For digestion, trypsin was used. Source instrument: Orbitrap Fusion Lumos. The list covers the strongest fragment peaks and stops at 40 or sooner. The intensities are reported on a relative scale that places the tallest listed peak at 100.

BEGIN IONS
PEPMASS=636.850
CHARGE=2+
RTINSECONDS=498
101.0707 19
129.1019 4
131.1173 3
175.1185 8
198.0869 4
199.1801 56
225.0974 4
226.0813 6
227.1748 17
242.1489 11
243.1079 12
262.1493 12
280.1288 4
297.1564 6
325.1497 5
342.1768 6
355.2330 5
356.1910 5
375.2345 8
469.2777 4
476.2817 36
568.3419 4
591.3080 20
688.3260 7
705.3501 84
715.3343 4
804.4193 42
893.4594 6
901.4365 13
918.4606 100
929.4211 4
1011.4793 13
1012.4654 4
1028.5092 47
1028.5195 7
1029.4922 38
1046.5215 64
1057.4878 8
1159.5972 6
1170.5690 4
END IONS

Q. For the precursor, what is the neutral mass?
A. 1271.685 Da, the result of (m/z minus 1.00728) times 2.

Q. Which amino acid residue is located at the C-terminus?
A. R, that is, arginine.

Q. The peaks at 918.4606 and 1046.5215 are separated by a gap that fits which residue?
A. The separation is 128.0609, consistent with glutamine (Q) at residue mass 128.0586.

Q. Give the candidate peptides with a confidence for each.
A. LLQNVNDTLSR
Confidence: 99%
Next best: none

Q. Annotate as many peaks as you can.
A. 101.07 (Q immonium), 175.12 (y1), 199.18 (a2), 227.17 (b2), 242.15 (int(LQ)), 243.11 (int(QN)), 262.15 (y2), 342.18 (int(QNV)), 355.23 (b3), 356.19 (int(LQN)), 375.23 (y3), 469.28 (b4), 476.28 (y4), 568.34 (b5), 591.31 (y5), 688.33 (y6-17), 705.35 (y6), 804.42 (y7), 901.44 (y8-17), 918.46 (y8), 1028.51 (y9-18), 1029.49 (y9-17), 1046.52 (y9), 1159.60 (y10)

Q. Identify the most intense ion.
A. m/z: 918.4606 | Ion: y8 | Description: the last 8 residues (NVNDTLSR), charge 1+